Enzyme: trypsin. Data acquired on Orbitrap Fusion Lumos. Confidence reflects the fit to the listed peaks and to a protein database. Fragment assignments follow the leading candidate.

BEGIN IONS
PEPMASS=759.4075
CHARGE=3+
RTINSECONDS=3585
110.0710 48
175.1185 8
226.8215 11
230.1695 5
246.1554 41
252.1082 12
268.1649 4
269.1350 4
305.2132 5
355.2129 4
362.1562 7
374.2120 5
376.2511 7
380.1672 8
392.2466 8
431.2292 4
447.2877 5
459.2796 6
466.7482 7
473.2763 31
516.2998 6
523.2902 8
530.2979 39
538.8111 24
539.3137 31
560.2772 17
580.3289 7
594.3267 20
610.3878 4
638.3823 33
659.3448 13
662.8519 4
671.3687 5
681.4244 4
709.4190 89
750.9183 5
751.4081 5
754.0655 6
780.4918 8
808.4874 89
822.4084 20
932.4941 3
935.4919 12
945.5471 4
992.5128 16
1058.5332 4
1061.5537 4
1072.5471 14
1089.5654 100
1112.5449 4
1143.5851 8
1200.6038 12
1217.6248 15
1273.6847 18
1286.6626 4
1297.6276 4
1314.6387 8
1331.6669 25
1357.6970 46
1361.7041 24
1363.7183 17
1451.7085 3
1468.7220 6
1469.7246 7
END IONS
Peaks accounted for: 175.1185 -> y1 +R, 246.1554 -> y2 +A, 374.2120 -> y3 +Q, 560.2772 -> y5 +GQ[+0.9840], 659.3448 -> y6 +V, 822.4084 -> y7 +Y, 935.4919 -> y8 +L, 992.5128 -> y9 +G, 1089.5654 -> y10 +P, 1217.6248 -> y11 +Q, 1331.6669 -> y12 +N, 1468.7220 -> y13 +H, 392.2466 -> b1 +[+304.2071]-S, 539.3137 -> b2 +F, 638.3823 -> b3 +V, 709.4190 -> b4 +A, 808.4874 -> b5 +V, 945.5471 -> b6 +H, 473.2763 -> b6^2+, 530.2979 -> b7^2+ +N, 594.3267 -> b8^2+ +Q, 671.3687 -> b10^2+ +PG, 1072.5471 -> y10-NH3, 1200.6038 -> y11-NH3, 1314.6387 -> y12-NH3, 1451.7085 -> y13-NH3, 662.8519 -> b10-NH3^2+, 610.3878 -> a3, 681.4244 -> a4, 780.4918 -> a5, 252.1082 -> internal-HN, 268.1649 -> internal-PGL, 380.1672 -> internal-HNQ, 431.2292 -> internal-PGLY, 110.0710 -> imm(H), 305.2132 -> intact tag, 1469.7246 -> y13 isotope
Sequence: [+304.2071]-SFVAVHNQPGLYVGQ[+0.9840]QAR
Est. probability: 80%
Could also be: [+304.2071]-SFVAVHNQPGLYVGQQ[+0.9840]AR, probability 15%